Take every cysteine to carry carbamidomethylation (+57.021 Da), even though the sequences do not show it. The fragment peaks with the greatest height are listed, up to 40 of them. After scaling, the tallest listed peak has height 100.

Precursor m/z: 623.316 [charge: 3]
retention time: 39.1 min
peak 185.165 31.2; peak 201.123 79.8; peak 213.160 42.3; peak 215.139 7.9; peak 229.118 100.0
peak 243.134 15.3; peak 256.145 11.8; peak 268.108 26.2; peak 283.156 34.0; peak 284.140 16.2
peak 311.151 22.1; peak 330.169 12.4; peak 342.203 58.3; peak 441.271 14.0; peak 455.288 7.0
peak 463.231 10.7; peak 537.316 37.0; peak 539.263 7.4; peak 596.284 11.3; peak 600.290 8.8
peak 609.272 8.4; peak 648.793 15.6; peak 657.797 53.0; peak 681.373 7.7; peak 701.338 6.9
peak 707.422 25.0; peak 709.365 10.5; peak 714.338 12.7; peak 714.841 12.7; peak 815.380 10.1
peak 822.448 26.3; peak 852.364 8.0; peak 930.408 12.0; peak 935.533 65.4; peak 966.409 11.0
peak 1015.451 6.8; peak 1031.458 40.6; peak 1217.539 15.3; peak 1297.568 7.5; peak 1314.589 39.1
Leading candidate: VELVLPWTDNTHNW(ox)K
Probability correct: 0.35
Other contenders: VEIVLPWTDNTHNW(ox)K (0.35)
Neutral mass: 1866.926 Da
Ion assignments (top candidate): {"185.165": "int LV-CO", "201.123": "a2+", "213.160": "int LV", "215.139": "int EL-CO", "229.118": "b2+", "243.134": "int EL", "256.145": "int PW-CO", "284.140": "int PW", "342.203": "b3+", "441.271": "b4+", "455.288": "int ELVL", "463.231": "y3+", "600.290": "y4+", "609.272": "y9++", "648.793": "y10-H2O++", "657.797": "y10++", "701.338": "y5+", "714.338": "y11++", "714.841": "y11++ M+1", "815.380": "y6+", "930.408": "y7+", "1031.458": "y8+", "1217.539": "y9+", "1297.568": "y10-NH3+", "1314.589": "y10+"}

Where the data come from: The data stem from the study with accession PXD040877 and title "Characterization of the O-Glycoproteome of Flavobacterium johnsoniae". The analysed material came from Flavobacterium johnsoniae UW101. Experimental condition: strain: UW101; extract: SDS-PAGE gel bands, trypsin digest. The protease here was trypsin. The mass spectrometer used for acquisition was Orbitrap Fusion Lumos.